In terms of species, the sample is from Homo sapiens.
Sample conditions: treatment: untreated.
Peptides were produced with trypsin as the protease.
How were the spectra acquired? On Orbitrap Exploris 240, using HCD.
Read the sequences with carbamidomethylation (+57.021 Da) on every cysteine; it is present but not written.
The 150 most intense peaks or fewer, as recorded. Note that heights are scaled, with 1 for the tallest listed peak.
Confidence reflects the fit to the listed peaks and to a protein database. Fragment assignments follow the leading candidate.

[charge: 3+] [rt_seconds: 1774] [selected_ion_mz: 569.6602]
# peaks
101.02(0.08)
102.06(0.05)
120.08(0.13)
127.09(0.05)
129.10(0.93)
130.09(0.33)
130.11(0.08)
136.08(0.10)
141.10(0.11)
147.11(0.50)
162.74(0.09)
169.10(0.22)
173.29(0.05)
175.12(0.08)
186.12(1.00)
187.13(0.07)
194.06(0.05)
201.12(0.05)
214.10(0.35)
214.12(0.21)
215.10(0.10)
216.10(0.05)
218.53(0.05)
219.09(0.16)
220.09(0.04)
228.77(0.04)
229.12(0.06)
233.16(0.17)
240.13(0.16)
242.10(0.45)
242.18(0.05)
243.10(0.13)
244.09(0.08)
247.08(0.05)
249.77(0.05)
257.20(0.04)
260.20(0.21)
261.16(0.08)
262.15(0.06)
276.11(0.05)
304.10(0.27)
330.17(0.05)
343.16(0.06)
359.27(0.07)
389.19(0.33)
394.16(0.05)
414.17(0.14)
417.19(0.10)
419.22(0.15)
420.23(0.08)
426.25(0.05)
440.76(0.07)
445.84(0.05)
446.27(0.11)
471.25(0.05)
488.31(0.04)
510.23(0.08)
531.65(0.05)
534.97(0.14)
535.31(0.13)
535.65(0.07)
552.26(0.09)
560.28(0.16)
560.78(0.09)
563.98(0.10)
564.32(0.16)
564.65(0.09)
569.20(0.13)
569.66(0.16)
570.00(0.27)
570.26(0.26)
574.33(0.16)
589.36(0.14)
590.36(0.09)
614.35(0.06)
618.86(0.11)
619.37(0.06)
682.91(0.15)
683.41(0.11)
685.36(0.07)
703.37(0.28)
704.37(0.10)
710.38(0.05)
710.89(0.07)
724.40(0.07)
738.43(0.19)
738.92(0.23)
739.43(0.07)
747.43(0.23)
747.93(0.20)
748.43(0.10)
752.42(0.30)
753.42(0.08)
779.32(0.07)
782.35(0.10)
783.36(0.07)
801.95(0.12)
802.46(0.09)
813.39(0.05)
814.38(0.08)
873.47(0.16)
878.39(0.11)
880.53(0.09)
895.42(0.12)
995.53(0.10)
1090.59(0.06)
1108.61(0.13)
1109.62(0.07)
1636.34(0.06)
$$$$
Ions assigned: y1+ = 147.11, y2+ = 260.20, y3+ = 359.27, y4+ = 488.31, y5+ = 589.36, y6+ = 752.42, y7++ = 440.76, y8+ = 995.53, y9+ = 1108.61, y10++ = 618.86, y11++ = 682.91, y12++ = 747.43, y13+++ = 531.65, b2+ = 214.12, b3+ = 343.16, b4+ = 471.25, b12++ = 724.40, y1-H2O+ = 129.10, y1-NH3+ = 130.09, y2-H2O+ = 242.18, y12-H2O++ = 738.43, y12-NH3++ = 738.92, a2+ = 186.12, parent-NH3+++ = 563.98, parent+++ = 569.66, int. TEV = 330.17, int. YTE = 394.16, immonium E = 102.06, immonium Y = 136.08, y1-H2O+ 13C = 130.11, a2+ 13C = 187.13, parent-NH3+++ 13C = 564.32, parent-NH3+++ 13C2 = 564.65, parent+++ 13C = 570.00, y5+ 13C = 590.36, y10++ 13C = 619.37, y11++ 13C = 683.41, y12++ 13C = 747.93, y12++ 13C2 = 748.43, y6+ 13C = 753.42, y9+ 13C = 1109.62
Proposed peptide: NVEKKIDKYTEVLK
Conf.: 99%
Calculated monoisotopic mass: 1705.9614 Da
Precursor error: -1.6 ppm
Intensity explained: 49%
Cleavages seen: 13 of 13
From protein: Large ribosomal subunit protein uL13 (RPL13A, P40429)
Residues: 184-197
Species: Homo sapiens
Order not shown by the fragments: none